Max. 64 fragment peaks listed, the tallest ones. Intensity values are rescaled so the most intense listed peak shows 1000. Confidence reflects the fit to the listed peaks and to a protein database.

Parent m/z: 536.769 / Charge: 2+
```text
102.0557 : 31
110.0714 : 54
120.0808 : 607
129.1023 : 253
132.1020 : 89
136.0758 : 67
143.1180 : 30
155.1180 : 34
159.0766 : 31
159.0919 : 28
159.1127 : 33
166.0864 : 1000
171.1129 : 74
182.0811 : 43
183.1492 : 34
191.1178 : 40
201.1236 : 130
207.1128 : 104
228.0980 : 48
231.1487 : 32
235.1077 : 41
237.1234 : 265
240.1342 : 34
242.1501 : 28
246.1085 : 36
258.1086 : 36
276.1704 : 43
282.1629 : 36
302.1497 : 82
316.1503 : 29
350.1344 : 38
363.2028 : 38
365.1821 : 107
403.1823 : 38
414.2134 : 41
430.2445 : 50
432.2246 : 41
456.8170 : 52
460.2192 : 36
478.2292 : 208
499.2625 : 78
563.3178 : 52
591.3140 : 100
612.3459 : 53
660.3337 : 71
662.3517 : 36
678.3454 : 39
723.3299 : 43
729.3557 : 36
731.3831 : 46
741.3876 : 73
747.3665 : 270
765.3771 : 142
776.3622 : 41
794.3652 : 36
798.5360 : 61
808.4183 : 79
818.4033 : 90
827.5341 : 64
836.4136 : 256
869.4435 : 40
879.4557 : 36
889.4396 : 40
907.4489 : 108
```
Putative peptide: KFSDISSAAF (0.99)
Modified residues: none | Monoisotopic mass: 1071.5237 Da | Bond coverage: 8 of 9 | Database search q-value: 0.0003 | Protein match: L-serine deaminase (srdh-1, Q21080) | Position in protein: 100-109
What each peak is: 166.0864 = y1 | 120.0808 = imm F | 747.3665 = b7-H2O | 237.1234 = y2 | 836.4136 = b8 | 478.2292 = b4 | 765.3771 = b7 | 201.1236 = internal-IS | 907.4489 = b9 | 207.1128 = internal-FS-CO | 591.3140 = b5 | 818.4033 = b8-H2O | 808.4183 = a8 | 660.3337 = b6-H2O | 563.3178 = a5 | 228.0980 = internal-SSA-H2O | 276.1704 = b2 | 235.1077 = internal-FS | 889.4396 = b9-H2O | 678.3454 = b6 | 350.1344 = internal-FSD | 363.2028 = b3 | 403.1823 = internal-SDIS | 460.2192 = b4-H2O | 879.4557 = a9 | 246.1085 = internal-SSA | 159.0766 = internal-SA | 316.1503 = internal-SDI

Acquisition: This sample is of Caenorhabditis elegans origin. Conditions of this sample: strain: syp-4::ha(ie29); gfp::cosa-1(meIs8); genotype: HA-tagged SYP-4, GFP-tagged COSA-1; material: meiotic nuclei from germline; time: young adult (48 hours after L1); medium: peptone-enriched nematode growth medium with E. coli OP50; treatment: bait: anti-HA antibody (SYP-4::HA); extract: anti-HA immunoprecipitation, in-gel digestion. Proteins were subjected to digestion with chymotrypsin.